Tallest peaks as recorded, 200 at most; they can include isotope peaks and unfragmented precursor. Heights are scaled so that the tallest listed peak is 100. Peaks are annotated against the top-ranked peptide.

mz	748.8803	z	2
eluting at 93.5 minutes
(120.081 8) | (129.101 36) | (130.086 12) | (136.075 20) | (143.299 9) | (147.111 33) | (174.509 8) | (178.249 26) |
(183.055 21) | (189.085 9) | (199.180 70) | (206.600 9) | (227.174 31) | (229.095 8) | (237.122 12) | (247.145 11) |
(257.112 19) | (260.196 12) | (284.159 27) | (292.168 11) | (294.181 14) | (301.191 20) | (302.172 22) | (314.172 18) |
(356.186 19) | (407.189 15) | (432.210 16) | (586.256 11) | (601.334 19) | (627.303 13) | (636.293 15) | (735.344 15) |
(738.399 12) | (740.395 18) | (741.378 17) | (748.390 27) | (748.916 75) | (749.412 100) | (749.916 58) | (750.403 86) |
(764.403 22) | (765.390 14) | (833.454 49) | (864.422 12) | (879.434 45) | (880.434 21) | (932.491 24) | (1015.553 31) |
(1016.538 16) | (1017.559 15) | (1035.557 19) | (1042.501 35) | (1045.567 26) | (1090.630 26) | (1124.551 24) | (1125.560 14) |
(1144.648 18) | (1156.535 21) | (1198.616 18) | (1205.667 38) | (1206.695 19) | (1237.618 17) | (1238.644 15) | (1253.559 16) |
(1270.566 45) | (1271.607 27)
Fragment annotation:
- 147.11: y1+ +K
- 294.18: y2+ +F
- 601.33: y5+ +GHL
- 764.40: y6+ +Y
- 879.43: y7+ +D
- 1042.50: y8+ +Y
- 1156.54: y9+ +N
- 1270.57: y10+ +N
- 227.17: b2+ +LL
- 129.10: y1-H2O+
- 130.09: y1-NH3+
- 1253.56: y10-NH3+
- 199.18: a2+
- 120.08: F immonium
- 136.08: Y immonium
- 880.43: y7+ isotope
ID: LLNNYDYGHLFK (99%)
Elemental formula: C71H101N17O19 | Matched intensity: 28% | Backbone bonds with an ion: 8 of 11 | Specificity: one end was not made by the enzyme | Residues whose order the peaks leave open: G8-L10

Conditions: Sample conditions: organism: Saccharomyces cerevisiae. Protease for the digest: trypsin. Tandem mass spectra were obtained by HCD.